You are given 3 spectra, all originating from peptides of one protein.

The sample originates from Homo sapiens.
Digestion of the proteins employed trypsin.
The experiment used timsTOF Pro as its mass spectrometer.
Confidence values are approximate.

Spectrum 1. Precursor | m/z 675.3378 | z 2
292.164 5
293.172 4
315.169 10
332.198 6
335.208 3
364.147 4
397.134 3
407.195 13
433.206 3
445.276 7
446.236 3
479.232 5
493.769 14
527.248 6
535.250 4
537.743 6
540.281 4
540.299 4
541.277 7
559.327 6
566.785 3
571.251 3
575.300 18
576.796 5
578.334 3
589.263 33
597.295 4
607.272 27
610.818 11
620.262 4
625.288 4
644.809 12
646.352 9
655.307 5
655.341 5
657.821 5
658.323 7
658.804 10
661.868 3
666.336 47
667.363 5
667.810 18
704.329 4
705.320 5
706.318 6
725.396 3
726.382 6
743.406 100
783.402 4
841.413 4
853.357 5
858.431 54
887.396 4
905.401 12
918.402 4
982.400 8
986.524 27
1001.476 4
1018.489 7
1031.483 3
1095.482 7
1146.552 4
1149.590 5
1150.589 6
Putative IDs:
1. EAYKDPSNLQGK (99%)
Explained peaks: 332.198 (y3); 445.276 (y4); 559.327 (y5); 646.352 (y6); 743.406 (y7); 858.431 (y8); 986.524 (y9); 493.769 (y9^2); 1149.590 (y10); 575.300 (y10^2); 610.818 (y11^2); 364.147 (b3); 607.272 (b5); 704.329 (b6); 905.401 (b8); 1018.489 (b9); 1146.552 (b10); 315.169 (y3-17); 725.396 (y7-18); 726.382 (y7-17); 841.413 (y8-17); 566.785 (y10-17^2); 589.263 (b5-18); 887.396 (b8-18); 1001.476 (b9-17); 666.336 (p-18^2); 292.164 (internal YK); 407.195 (internal YKD); 540.281 (internal PSNLQ); 1150.589 (y10 13C)

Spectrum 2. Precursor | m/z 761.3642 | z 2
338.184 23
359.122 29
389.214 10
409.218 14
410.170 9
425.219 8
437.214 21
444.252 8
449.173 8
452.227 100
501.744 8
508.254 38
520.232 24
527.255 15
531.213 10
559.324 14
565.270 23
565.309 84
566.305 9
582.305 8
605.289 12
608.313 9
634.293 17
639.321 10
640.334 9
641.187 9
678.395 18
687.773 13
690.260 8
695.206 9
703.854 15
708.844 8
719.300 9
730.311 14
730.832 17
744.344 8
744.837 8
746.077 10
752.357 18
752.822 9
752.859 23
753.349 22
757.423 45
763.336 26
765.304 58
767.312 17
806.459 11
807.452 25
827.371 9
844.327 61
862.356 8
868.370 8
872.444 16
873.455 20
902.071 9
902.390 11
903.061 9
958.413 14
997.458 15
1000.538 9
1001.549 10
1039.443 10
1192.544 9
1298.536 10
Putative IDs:
1. DENYKDPTNLQGK (99%)
Explained peaks: 559.324 (y5); 757.423 (y7); 872.444 (y8); 1000.538 (y9); 582.305 (y10^2); 639.321 (y11^2); 703.854 (y12^2); 359.122 (b3); 765.304 (b6); 862.356 (b7); 752.357 (p-18^2); 752.859 (p-17^2); 1001.549 (y9 13C)

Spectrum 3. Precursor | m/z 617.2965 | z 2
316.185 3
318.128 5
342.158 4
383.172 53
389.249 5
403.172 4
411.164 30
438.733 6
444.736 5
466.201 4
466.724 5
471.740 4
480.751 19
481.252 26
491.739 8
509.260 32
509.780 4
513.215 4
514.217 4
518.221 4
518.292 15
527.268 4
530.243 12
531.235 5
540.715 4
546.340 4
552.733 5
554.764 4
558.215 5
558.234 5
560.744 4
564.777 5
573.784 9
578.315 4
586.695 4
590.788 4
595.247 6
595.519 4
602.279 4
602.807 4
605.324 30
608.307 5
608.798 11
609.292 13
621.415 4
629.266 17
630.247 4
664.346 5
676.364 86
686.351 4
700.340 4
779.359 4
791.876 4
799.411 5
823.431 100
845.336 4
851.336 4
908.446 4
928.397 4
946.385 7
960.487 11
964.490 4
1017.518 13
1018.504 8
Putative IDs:
1. SEGHFASETIR (99%)
Explained peaks: 389.249 (y3); 518.292 (y4); 605.324 (y5); 676.364 (y6); 823.431 (y7); 960.487 (y8); 480.751 (y8^2); 1017.518 (y9); 509.260 (y9^2); 573.784 (y10^2); 411.164 (b4); 558.234 (b5); 629.266 (b6); 845.336 (b8); 946.385 (b9); 530.243 (b10^2); 471.740 (y8-18^2); 564.777 (y10-18^2); 928.397 (b9-18); 318.128 (internal SET); 342.158 (internal GHF)

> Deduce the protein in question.
Spectrin alpha chain, non-erythrocytic 1 (SPTAN1, Q13813).